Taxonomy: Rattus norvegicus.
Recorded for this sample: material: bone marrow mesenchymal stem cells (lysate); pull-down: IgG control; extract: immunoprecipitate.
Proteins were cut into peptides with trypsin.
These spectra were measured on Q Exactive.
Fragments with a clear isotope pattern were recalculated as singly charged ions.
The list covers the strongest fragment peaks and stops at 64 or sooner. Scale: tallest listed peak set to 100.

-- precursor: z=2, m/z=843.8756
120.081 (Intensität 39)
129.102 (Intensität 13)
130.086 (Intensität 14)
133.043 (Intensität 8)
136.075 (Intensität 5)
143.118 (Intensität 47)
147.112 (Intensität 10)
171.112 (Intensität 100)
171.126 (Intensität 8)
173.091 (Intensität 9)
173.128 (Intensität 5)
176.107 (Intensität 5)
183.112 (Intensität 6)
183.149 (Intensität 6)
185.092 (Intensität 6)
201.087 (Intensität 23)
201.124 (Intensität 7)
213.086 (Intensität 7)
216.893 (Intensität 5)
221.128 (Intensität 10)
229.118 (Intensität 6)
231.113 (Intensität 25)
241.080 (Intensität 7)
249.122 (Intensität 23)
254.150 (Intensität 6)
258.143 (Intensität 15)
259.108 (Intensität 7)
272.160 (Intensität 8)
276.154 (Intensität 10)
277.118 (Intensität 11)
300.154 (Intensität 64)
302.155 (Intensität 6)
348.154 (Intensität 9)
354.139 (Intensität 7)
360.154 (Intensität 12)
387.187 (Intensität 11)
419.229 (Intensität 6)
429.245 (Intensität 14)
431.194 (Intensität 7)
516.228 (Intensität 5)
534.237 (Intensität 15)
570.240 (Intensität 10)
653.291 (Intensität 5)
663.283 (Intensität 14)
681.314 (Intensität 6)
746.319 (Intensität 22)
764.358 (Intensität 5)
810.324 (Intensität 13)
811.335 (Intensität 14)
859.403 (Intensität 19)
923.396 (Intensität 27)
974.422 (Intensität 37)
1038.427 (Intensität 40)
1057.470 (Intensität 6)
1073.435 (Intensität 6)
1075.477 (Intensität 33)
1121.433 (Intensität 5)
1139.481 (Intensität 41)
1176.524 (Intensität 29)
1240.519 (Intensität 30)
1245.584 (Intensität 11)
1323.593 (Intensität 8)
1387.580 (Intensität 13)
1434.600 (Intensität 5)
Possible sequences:
#1 VAEFTTDLM[Oxidation]EEEEK	99%
Modifications: oxidation on M9
Error: +1.5 ppm
Backbone bonds with an ion: 11 of 13
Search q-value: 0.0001
Source protein: Myosin-9 (Myh9, Q62812)
Matched peaks:
171.112  b2
300.154  b3
143.118  a2
1139.481  y9
1038.427  y8
120.081  immonium F
974.422  y8-CH4SO
1075.477  y9-CH4SO
1240.519  y10
1176.524  y10-CH4SO
923.396  y7
231.113  int. FT-H2O
249.122  int. FT
201.087  int. AE
746.319  y6-CH4SO
859.403  y7-CH4SO
534.237  y4
258.143  y2-H2O
663.283  y5
130.086  y1-NH3
129.102  y1-H2O
810.324  y6
1387.580  y11
387.187  y3-H2O
277.118  int. EF
147.112  y1
276.154  y2
221.128  int. FT-CO
570.240  y9++
348.154  int. AEF
173.091  int. AE-CO
1323.593  y11-CH4SO
272.160  a3
201.124  int. DL-CO
259.108  int. EF-H2O
229.118  int. DL
516.228  y4-H2O